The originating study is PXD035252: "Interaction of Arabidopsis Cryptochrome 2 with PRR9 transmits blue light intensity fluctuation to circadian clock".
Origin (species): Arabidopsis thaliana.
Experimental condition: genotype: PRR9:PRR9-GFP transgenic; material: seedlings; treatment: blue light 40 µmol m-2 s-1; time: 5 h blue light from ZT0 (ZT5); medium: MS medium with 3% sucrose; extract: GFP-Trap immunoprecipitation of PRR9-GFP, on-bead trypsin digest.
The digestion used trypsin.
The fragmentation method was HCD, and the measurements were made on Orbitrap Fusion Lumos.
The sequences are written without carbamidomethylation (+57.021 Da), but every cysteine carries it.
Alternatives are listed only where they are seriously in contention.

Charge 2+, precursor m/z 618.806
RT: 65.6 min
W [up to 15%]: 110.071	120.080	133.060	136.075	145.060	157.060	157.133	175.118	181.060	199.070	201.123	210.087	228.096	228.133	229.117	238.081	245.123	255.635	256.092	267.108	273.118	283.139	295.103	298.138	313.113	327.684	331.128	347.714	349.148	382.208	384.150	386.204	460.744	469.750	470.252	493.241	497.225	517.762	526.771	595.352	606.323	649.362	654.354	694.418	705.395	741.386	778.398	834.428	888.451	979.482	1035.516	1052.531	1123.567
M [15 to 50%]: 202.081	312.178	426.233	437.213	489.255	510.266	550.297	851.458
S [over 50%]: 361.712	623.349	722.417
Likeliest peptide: NSFFSPPTPSR [highly likely]
Modifications: none
Formula: C56H81N15O17
Intensity explained: 13%
Observed mass: 1235.597 Da
Order not shown by the fragments: N1-S2, P6-S10
Explained peaks:
202.081	b2
654.354	y6
120.080	immonium F
741.386	y7
888.451	y8
349.148	b3
1035.516	y9
175.118	y1
245.123	y2-NH3
327.684	y6 2+